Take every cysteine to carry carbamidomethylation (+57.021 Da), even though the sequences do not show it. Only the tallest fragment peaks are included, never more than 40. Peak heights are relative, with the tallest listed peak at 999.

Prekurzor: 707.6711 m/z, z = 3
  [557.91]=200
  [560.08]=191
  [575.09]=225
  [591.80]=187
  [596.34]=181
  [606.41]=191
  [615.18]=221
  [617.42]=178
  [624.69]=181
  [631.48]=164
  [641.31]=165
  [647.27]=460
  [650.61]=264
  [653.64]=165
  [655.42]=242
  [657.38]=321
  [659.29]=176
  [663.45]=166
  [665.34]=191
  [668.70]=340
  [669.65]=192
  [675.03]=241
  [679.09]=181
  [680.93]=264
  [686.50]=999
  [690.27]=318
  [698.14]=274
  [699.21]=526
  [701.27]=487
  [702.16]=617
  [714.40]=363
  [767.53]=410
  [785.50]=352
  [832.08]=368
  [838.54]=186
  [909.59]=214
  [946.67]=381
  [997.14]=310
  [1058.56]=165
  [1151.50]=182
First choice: KTTQSGQM[+15.9949]SGEGKAGPPGGSSR (90%)
Formula: C83H141N29O34S; Calculated monoisotopic mass: 2119.9916 Da; Error: -0.1 ppm; Matched intensity: 29%; Bond coverage: 8 of 21; From protein: Cleavage and polyadenylation specificity factor subunit 6 (CPSF6, A0A6J0T6I8); Measured neutral mass: 2119.991 Da
Peak annotations: 560.08 is y6+ | 591.80 is b19+++ or y19-H2O+++ | 631.48 is y20+++ | 657.38 is y7+ | 665.34 is y21+++ | 668.70 is b13++ | 714.40 is y8+ | 785.50 is y9+ | 832.08 is y18++ | 946.67 is y20++ | 997.14 is y21++ | 1151.50 is b11+

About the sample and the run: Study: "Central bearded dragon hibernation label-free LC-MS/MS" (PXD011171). Species sampled: Pogona vitticeps. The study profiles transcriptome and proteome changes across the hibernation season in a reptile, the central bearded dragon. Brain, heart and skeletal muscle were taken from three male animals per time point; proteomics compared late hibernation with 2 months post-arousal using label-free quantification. Proteins were digested with trypsin. Measured on Orbitrap Fusion Lumos. MS2 resolution: low (0.5 m/z tolerance).